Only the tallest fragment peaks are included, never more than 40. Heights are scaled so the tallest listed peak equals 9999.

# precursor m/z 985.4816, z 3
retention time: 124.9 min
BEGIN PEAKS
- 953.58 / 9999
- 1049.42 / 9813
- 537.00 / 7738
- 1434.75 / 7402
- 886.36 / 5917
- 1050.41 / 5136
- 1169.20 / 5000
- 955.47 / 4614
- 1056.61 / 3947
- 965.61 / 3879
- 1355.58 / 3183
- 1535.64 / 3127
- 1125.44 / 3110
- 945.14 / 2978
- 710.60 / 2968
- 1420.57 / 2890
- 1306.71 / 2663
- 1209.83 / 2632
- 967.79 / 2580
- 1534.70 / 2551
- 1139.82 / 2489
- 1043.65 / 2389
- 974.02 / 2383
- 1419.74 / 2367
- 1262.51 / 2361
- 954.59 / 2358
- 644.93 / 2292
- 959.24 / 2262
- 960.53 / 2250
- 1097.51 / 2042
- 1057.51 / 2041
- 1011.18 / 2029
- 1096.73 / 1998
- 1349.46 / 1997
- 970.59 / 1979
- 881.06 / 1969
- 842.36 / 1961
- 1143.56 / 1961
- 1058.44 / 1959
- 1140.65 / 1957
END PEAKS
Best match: [+229.1629]-EQINQLTSYIDASNVYGSTEHEAR
Conf.: 0.99
Modified residues: a TMT 6/10/11-plex tag on the N-terminus
Molecular formula: C123[13C]4H197N34[15N]O46
Intensity explained: 55%
Backbone bonds with an ion: 12 of 23
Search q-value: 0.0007
Source protein: Peroxidasin homolog (PXDN, Q92626)
Location: 901-924
Organism: Homo sapiens
Residues the ladder does not order: E1-Q5, N14-V15, G17-E22, A23-R24
Marked peaks: {"y13++ or b10++": 710.60, "b5": 842.36, "y8": 886.36, "b15++": 953.58, "b6": 955.47, "y9": 1049.42, "y9 isotope": 1050.41, "b7": 1056.61, "b7 isotope": 1057.51, "b8": 1143.56, "y21-H2O++": 1169.20, "y11": 1262.51, "b9": 1306.71, "y12": 1349.46, "b22++": 1355.58, "b10": 1419.74, "y13": 1420.57, "b11": 1534.70, "y14": 1535.64}

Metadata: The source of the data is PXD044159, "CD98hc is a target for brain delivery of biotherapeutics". The sample under study is from Homo sapiens. Protein digestion was performed with trypsin. The measurements used Orbitrap Fusion as the mass spectrometer and CID for fragmentation. Fragment masses are of low resolution, good to about 0.5 m/z.